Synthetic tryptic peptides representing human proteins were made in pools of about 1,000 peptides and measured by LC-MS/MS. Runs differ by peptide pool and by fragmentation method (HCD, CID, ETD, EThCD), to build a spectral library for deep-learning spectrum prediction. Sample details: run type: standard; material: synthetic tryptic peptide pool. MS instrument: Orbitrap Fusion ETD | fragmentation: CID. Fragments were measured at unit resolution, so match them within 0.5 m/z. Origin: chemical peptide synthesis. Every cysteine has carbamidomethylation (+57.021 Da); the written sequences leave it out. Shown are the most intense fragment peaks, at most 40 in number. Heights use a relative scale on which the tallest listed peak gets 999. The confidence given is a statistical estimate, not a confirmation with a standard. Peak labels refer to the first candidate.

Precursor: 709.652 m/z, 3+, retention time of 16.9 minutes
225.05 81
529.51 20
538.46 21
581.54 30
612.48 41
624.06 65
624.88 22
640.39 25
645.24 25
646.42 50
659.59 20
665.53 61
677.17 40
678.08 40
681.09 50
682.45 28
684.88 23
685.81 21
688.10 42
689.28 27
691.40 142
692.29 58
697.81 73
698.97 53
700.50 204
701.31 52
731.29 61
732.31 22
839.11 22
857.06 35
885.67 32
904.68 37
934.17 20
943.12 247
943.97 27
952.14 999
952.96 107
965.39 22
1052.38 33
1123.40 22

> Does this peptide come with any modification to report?
No, there is none to report.

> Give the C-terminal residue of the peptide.
Aspartate, symbol D.

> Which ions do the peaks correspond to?
952.14 = y19++ | 943.12 = y19-H2O++ | 225.05 = b2 | 731.29 = y8 | 904.68 = b18++ | 1052.38 = y11 | 839.11 = y17++ | 965.39 = y10 | 732.31 = y8 iso1 | 1123.40 = y12 | 538.46 = b10++

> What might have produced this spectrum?
SHPETLTHTASPHPGGAEEGD (prob. 0.99)

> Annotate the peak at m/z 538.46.
The peak at m/z 538.46 is b10++: the first 10 residues (SHPETLTHTA), charge 2+.

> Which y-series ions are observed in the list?
y8, y10, y11, y12, y17 and y19.